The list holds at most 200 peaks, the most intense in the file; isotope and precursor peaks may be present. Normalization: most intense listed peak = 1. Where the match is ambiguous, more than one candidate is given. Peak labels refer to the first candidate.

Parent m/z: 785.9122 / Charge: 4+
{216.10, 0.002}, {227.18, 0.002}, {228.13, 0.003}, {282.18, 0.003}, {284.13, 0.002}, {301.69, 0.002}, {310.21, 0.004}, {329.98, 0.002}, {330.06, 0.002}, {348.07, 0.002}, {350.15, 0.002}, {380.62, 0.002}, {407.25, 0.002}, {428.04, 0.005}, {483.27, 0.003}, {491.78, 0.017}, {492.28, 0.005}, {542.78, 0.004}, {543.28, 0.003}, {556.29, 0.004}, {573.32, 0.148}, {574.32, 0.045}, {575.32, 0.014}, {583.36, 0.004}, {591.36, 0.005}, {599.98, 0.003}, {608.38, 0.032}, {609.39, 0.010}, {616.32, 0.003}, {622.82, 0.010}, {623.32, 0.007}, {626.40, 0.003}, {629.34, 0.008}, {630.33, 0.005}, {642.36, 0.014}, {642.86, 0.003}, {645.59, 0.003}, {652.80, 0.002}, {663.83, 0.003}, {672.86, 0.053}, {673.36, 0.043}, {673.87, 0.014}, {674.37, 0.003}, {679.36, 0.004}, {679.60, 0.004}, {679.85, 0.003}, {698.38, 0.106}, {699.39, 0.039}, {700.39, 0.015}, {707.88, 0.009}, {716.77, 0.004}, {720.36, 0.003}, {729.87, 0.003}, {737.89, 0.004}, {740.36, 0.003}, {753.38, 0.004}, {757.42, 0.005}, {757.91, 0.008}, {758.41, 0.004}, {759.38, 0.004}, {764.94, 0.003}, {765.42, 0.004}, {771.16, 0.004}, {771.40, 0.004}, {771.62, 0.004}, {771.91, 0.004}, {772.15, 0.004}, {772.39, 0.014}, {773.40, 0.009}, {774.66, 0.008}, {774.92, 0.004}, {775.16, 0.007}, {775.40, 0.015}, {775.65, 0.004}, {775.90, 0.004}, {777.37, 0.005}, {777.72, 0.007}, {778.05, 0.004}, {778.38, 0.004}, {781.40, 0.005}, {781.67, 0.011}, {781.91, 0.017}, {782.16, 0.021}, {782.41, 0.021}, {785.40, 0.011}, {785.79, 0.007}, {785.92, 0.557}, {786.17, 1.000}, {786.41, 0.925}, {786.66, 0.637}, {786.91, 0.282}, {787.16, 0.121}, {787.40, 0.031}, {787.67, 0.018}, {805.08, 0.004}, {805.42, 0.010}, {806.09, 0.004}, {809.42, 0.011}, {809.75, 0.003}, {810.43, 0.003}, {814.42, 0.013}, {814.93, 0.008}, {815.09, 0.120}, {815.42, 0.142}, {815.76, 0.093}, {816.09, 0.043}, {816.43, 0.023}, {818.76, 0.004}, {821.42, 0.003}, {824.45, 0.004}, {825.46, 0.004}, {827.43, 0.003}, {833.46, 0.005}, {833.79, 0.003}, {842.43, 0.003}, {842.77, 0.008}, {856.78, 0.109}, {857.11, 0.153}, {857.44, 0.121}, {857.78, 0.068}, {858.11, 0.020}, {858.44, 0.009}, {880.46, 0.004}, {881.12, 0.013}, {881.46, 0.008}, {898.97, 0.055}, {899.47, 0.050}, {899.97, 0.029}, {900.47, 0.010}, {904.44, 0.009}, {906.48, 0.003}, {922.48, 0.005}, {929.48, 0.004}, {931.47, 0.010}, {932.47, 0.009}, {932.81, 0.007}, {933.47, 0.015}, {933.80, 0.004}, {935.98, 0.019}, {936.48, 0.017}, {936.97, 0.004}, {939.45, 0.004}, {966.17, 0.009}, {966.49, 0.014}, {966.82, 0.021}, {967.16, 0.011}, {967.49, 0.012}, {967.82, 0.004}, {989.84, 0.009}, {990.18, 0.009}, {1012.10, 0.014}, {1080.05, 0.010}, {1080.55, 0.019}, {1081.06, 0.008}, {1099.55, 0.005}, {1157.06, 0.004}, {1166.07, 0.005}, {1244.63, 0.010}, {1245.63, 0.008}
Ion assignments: 573.32 y_5 | 759.38 y_7 | 616.32 y_11++ | 672.86 y_12++ | 814.42 y_15++ | 931.47 y_17++ | 1080.05 y_20++ | 815.09 y_22+++ | 227.18 b_2 | 583.36 b_5 | 698.38 b_6 | 491.78 b_8++ | 898.97 b_16++ | 856.78 b_23+++ | 556.29 y_5-NH3 | 805.42 y_15-H2O++ | 809.42 b_7-NH3 | 483.27 b_8-NH3++ | 781.40 parent-H2O++++ | 781.67 parent-NH3++++ | 785.92 parent++++ | 216.10 SQ internal | 284.13 PAD internal | 492.28 b_8++ M+1 | 574.32 y_5 M+1 | 575.32 y_5 M+2 | 673.36 y_12++ M+1 | 699.39 b_6 M+1 | 700.39 b_6 M+2 | 786.17 parent++++ M+1 | 786.41 parent++++ M+2 | 786.66 parent++++ M+3 | 815.42 y_22+++ M+1 | 815.76 y_22+++ M+2 | 816.09 y_22+++ M+3 | 857.11 b_23+++ M+1 | 857.44 b_23+++ M+2 | 857.78 b_23+++ M+3 | 899.47 b_16++ M+1 | 899.97 b_16++ M+2 | 900.47 b_16++ M+3 | 1080.55 y_20++ M+1 | 1081.06 y_20++ M+2
Candidates:
* LLAERDQRPSISFPADLTSQRADPMVAR | 0.90
Calculated monoisotopic mass: 3139.6197 Da
Backbone bonds with an ion: 10 of 27
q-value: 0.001
Protein match: Membrane fusion protein (MFP) family protein (rsaE, A0A0H3C6E1)
Protein positions: 113-140
Measured neutral mass: 3139.620 Da

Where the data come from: Species: Caulobacter vibrioides NA1000. The digest was prepared with trypsin. These are HCD spectra acquired on Q Exactive.